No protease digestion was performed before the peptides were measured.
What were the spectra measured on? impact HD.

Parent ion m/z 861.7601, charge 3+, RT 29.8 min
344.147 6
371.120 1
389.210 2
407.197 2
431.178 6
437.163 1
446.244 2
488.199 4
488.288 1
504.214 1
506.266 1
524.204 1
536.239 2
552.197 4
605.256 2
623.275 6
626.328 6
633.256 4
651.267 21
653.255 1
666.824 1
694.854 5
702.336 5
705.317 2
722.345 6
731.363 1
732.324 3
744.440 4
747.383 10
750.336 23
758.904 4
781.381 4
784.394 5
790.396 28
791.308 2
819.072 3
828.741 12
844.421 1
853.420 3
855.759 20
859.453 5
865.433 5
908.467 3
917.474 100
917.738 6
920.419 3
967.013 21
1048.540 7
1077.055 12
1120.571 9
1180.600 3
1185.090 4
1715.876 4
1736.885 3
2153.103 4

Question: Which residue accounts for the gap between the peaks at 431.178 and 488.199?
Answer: The gap amounts to 57.021; the matching residue is glycine (G) at residue mass 57.021.

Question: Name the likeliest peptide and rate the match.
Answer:
  VDESGYVPGYKHAGTYDQKVQGGK (99%)

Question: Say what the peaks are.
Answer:
mz,ion
917.474,y17²⁺
790.396,y22³⁺
750.336,b7
967.013,y18²⁺
651.267,b6
855.759,p-H2O³⁺
1077.055,y20²⁺
828.741,y23³⁺
747.383,y21³⁺
1120.571,y21²⁺
1048.540,y19²⁺
431.178,b4
344.147,b3
623.275,a6
626.328,y12²⁺
722.345,b14-NH3²⁺
694.854,y13²⁺
702.336,b13²⁺
859.453,y8
488.199,b5
758.904,y14²⁺
1185.090,y22²⁺
633.256,b6-H2O
2153.103,y20
744.440,y7
781.381,b15²⁺
732.324,b7-H2O
920.419,b17²⁺
908.467,y17-H2O²⁺
1180.600,y11
1736.885,y16
407.197,int SGYV
389.210,y4
446.244,int PGYK
437.163,int ESGY
488.288,y5
666.824,b12²⁺